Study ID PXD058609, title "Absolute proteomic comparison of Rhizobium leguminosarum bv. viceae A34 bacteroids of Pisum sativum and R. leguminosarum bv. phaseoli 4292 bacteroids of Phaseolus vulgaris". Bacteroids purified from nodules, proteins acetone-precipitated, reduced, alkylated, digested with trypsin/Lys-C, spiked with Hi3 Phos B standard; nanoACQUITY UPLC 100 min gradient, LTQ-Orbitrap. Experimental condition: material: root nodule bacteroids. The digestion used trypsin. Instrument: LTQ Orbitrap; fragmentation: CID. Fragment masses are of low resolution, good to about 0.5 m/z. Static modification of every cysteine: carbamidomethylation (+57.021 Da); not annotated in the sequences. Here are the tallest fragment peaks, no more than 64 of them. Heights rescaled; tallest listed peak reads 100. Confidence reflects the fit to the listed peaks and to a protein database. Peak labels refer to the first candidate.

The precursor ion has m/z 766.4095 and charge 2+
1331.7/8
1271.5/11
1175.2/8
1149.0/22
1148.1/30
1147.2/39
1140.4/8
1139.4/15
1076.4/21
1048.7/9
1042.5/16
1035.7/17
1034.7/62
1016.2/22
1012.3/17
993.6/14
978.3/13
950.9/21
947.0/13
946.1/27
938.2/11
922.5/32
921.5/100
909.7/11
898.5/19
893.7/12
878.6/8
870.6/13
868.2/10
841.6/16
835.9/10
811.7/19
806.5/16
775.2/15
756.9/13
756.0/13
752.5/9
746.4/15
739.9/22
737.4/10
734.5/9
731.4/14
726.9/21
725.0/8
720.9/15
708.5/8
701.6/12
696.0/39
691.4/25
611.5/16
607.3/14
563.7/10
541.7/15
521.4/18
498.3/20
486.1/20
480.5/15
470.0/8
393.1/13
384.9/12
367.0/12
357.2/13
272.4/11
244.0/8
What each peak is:
y3 +MDK 393.1
y4 +Q 521.4
y6 +GI 691.4
y7 +D 806.5
y8 +D 921.5
y9 +I 1034.7
y12 +AIL 1331.7
b3 +ISA 272.4
b5 +IL 498.3
b6 +I 611.5
b8 +DD 841.6
b9 +G 898.5
b5-H2O 480.5
b7-H2O 708.5
b10-H2O 993.6
a4 357.2
y8 M+1 922.5
y9 M+1 1035.7
Peptide candidates:
1. ISAILIDDGIQMDK [99%]
Chemical formula: C66H114N16O23S
Error: +5.3 ppm
Share of listed intensity explained: 38%
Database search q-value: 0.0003
Protein: Amidohydrolase-related domain-containing protein (PHAVU_007G152300g, V7BFM9)
Position in protein: 136-149
Measured neutral mass: 1530.804 Da
Order not shown by the fragments: I1-S2, M12-K14